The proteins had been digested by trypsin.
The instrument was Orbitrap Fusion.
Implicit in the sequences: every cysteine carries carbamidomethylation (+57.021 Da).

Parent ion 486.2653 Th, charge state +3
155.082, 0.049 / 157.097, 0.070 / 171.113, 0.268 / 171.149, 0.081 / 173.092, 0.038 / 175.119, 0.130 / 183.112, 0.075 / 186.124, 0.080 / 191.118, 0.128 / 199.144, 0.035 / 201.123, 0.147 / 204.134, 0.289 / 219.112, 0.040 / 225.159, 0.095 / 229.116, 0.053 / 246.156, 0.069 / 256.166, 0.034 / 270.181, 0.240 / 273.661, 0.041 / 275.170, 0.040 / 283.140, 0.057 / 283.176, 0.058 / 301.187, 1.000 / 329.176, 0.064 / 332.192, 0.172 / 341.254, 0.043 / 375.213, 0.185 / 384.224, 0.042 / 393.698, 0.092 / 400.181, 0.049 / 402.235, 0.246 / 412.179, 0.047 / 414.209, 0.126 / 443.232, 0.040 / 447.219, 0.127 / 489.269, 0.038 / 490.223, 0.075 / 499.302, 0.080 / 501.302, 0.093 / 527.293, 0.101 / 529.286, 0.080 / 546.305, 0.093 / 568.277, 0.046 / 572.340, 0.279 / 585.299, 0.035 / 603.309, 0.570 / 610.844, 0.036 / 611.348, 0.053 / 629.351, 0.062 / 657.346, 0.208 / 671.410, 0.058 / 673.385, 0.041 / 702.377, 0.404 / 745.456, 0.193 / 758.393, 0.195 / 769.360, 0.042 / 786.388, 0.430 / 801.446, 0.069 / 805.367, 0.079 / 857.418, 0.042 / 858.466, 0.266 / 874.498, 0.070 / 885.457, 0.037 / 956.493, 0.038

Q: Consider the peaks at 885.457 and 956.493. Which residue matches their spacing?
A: The peaks are 71.036 apart, matching alanine (A) with residue mass 71.037.

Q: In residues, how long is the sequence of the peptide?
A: 14 residues in total.

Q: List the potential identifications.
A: AFRPGQEVAVTPGK (very likely)

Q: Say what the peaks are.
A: 155.082 internal PG | 171.113 internal VA | 183.112 internal VT-H2O | 186.124 y2-H2O | 191.118 a2 | 201.123 internal VT | 204.134 y2 | 219.112 b2 | 229.116 internal EV | 270.181 internal VAV | 283.140 internal PGQ | 283.176 y3-H2O | 301.187 y3 | 329.176 b6++ | 375.213 b3 | 384.224 y4-H2O | 393.698 b7++ | 402.235 y4 | 412.179 internal PGQE | 443.232 b8++ | 501.302 y5 | 529.286 b5 | 572.340 y6 | 610.844 y12-H2O++ | 611.348 y12-H2O++ iso1 | 629.351 a6 | 657.346 b6 | 671.410 y7 | 758.393 a7 | 769.360 b7-NH3 | 786.388 b7 | 885.457 b8 | 956.493 b9
Likely co-fragmented peptide: RAEGIQSDLDEAR, charge 3, m/z 487.24; its peaks: 175.119 y1 | 246.156 y2 | 414.209 b4 | 490.223 y4 | 527.293 b5 | 603.309 y5 | 805.367 y7